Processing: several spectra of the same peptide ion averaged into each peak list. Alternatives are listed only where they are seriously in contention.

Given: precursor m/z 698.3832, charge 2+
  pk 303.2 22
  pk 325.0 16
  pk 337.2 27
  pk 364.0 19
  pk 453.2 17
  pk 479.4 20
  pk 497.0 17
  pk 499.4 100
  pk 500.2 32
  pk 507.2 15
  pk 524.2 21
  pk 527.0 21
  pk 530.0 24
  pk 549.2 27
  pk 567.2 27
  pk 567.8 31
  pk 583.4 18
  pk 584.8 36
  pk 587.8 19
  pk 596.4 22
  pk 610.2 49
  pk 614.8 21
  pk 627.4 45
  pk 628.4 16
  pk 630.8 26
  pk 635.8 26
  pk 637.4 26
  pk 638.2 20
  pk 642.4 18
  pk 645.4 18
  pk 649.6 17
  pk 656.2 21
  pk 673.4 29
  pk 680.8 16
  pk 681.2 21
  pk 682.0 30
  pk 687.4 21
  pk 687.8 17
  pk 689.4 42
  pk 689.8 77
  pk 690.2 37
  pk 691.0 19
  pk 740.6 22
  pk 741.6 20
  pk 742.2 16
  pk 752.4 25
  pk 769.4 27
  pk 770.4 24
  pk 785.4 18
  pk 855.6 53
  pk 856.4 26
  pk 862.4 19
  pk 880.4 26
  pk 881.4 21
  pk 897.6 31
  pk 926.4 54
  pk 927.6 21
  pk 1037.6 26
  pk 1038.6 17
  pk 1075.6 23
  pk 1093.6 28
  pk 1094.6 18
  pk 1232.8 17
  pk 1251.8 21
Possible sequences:
1) AGVNQADIQPVGVK	0.99
Formula: C60H102N18O20
Order not shown by the fragments: A1-V3, N4-Q5, P10-V11, G12-K14
Peaks accounted for:
303.2 → y3
453.2 → b5-NH3
499.4 → y5
500.2 → y5+i
524.2 → b6-NH3
584.8 → y11²⁺
627.4 → y6
628.4 → y6+i
656.2 → b7
689.8 → p-H2O²⁺
740.6 → y7
752.4 → b8-NH3
769.4 → b8
855.6 → y8
856.4 → y8+i
880.4 → b9-NH3
897.6 → b9
926.4 → y9
927.6 → y9+i
1037.6 → y10-NH3
1038.6 → y10-NH3+i
1075.6 → b11-H2O
1093.6 → b11
1094.6 → b11+i

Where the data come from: organism=Danio rerio. Spectra were acquired by CID fragmentation. Expect fragment mass errors of up to 0.5 m/z.